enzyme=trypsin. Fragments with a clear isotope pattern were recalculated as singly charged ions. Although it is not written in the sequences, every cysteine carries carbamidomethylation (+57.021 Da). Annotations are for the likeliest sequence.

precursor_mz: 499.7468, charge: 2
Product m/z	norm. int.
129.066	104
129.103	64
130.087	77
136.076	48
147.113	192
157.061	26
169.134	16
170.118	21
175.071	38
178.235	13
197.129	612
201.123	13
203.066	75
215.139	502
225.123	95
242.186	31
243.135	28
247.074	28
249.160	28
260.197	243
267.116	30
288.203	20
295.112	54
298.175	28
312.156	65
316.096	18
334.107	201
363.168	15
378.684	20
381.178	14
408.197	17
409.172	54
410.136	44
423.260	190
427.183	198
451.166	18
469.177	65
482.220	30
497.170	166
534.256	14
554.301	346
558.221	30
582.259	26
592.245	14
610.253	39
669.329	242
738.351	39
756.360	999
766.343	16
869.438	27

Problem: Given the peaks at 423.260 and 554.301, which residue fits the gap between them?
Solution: The observed gap, 131.041, agrees with the residue mass of methionine (M), 131.040.

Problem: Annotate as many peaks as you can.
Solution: y1 +K (147.113), y2 +L (260.197), y3 +Y (423.260), y4 +M (554.301), y5 +D (669.329), y6 +S (756.360), y6^2+ (378.684), y7 +I (869.438), b2 +EI (243.135), y1-H2O (129.103), y1-NH3 (130.087), y2-H2O (242.186), y6-H2O (738.351), b2-H2O (225.123), b3-H2O (312.156), b4-H2O (427.183), b5-H2O (558.221), a2 (215.139), int(SD-CO) (175.071), int(IS) (201.123), int(SD) (203.066), int(DM) (247.074), int(MY-CO) (267.116), int(MY) (295.112), int(SDM-H2O) (316.096), int(SDM) (334.107), int(MYL) (408.197), int(DMY) (410.136), int(SDMY) (497.170), Imm-Y (136.076)

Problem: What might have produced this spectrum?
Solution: EISDMYLK (90%); or ELSDMYLK (5%)
Leucine and isoleucine cannot be told apart here.

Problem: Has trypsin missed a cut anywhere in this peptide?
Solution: None.